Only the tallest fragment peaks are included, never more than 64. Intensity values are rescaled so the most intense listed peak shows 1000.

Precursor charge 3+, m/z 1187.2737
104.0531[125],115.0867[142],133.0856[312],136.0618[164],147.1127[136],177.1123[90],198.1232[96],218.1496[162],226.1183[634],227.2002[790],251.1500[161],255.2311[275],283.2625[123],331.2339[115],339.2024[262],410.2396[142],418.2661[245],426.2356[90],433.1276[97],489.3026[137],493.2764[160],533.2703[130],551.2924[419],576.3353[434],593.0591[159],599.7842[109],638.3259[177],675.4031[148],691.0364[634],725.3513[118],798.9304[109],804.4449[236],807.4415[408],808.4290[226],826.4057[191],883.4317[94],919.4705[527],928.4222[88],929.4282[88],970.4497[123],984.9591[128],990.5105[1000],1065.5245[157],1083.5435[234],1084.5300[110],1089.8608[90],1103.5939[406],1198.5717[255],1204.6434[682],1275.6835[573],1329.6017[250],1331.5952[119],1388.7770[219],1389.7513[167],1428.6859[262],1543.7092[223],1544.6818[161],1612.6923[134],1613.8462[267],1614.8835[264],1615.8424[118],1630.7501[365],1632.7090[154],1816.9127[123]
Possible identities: {"HLSNVSSTGSIDMVDSPQLATLADEVSASLAKQGK isolated at M+3": "very likely, 90%"}
Molecular formula: C149H250N42O56S | Calculated monoisotopic mass: 3555.7727 Da | Intensity explained: 28%
Fragment annotation:
104.0531[125] (M immonium),115.0867[142] (?),133.0856[312] (?),136.0618[164] (?),147.1127[136] (y1),177.1123[90] (?),198.1232[96] (?),218.1496[162] (?),226.1183[634] (?),227.2002[790] (?),251.1500[161] (b2),255.2311[275] (?),283.2625[123] (?),331.2339[115] (?),339.2024[262] (int PQL),410.2396[142] (int PQLA),418.2661[245] (?),426.2356[90] (int SPQL),433.1276[97] (?),489.3026[137] (?),493.2764[160] (?),533.2703[130] (b11-H2O^2),551.2924[419] (b5),576.3353[434] (?),593.0591[159] (?),599.7842[109] (b12^2),638.3259[177] (b6),675.4031[148] (?),691.0364[634] (?),725.3513[118] (b7),798.9304[109] (?),804.4449[236] (?),807.4415[408] (?),808.4290[226] (?),826.4057[191] (b8),883.4317[94] (b9),919.4705[527] (?),928.4222[88] (b18^2),929.4282[88] (?),970.4497[123] (b10),984.9591[128] (b19^2),990.5105[1000] (?),1065.5245[157] (b11-H2O),1083.5435[234] (b11),1084.5300[110] (?),1089.8608[90] (?),1103.5939[406] (?),1198.5717[255] (b12),1204.6434[682] (?),1275.6835[573] (?),1329.6017[250] (b13),1331.5952[119] (?),1388.7770[219] (?),1389.7513[167] (?),1428.6859[262] (b14),1543.7092[223] (b15),1544.6818[161] (?),1612.6923[134] (?),1613.8462[267] (?),1614.8835[264] (?),1615.8424[118] (?),1630.7501[365] (b16),1632.7090[154] (?),1816.9127[123] (?)

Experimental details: The protein sample was treated with trypsin for digestion. Run on Q Exactive.